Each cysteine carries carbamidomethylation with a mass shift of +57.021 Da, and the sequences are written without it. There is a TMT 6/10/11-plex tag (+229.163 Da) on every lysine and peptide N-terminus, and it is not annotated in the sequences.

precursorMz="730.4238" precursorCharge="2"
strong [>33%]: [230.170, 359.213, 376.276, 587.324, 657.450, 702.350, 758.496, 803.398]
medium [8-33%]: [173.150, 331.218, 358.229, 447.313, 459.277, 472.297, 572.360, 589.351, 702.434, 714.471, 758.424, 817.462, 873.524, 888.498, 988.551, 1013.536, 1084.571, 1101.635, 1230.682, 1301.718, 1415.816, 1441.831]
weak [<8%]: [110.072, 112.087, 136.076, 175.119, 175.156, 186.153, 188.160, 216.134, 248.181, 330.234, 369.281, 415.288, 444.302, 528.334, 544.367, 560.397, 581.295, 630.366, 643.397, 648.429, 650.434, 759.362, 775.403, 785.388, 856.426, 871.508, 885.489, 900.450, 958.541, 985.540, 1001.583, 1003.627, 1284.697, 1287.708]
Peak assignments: y1 +K 376.276, y2 +A 447.313, y3 +L 560.397, y4 +P 657.450, y5 +T 758.496, y6 +D 873.524, y7 +D 988.551, y8 +L 1101.635, b1 +E 359.213, b2 +L 472.297, b3 +D 587.324, b4 +D 702.350, b5 +T 803.398, b6 +P 900.450, b7 +L 1013.536, b8 +A 1084.571, b5-H2O 785.388, a1 331.218, a2 444.302, a5 775.403, a7 985.540, tag ion 230.170
Possible peptides: {"ELDDTPLAK": "almost certain"}
Modifications: only the fixed ones
Chemical formula: C59[13C]8H112N12[15N]2O21
Calculated mass: 1458.8336 Da
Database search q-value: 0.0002
Measured neutral mass: 1458.833 Da

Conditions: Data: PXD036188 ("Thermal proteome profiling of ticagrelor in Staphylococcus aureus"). Organism: Staphylococcus aureus. The protein sample was treated with trypsin for digestion. The spectra were recorded on Q Exactive.